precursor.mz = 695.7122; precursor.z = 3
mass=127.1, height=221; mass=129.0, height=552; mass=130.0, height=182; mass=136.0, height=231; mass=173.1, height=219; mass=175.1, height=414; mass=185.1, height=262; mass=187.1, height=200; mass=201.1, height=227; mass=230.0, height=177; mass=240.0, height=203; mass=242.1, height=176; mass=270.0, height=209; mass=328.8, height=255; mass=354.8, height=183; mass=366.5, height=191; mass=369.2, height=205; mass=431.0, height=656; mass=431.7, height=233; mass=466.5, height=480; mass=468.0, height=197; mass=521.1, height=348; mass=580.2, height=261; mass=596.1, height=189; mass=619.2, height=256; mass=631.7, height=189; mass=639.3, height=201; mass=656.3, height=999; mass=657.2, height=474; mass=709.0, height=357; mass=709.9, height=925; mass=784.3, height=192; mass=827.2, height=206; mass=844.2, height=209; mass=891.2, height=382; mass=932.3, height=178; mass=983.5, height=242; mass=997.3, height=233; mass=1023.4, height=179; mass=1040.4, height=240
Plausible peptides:
- HSHAGELEALGGVK[Carbamyl]PAVLTR	0.85
- none of these	0.15
PTMs: carbamylation on K14; Elemental formula: C90H149N29O28; Cleavages seen: 9 of 19; Stretches of unproven order: H1-E6, V13-K14, P15-T19
Fragment ions: 656.3: y6+ | 431.0: b8++ | 466.5: b9++ | 657.2: y6+ M+1 | 175.1: y1+ | 521.1: y10++ | 580.2: b12++ | 619.2: b6+ | 328.8: y6++ | 983.5: y9+ | 1040.4: y10+ | 827.2: y7+ or y16++ | 639.3: y6-NH3+ | 366.5: b7++ | 932.3: b9+

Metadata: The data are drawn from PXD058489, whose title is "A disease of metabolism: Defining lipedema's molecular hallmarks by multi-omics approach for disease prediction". The biological source of the sample is Homo sapiens. Experimental condition: run type: fraction series; material: subcutaneous adipose tissue; fraction: gel slice 1. enzyme=trypsin. MS/MS acquired on Orbitrap Fusion Lumos. Fragment m/z values are accurate only to about 0.5.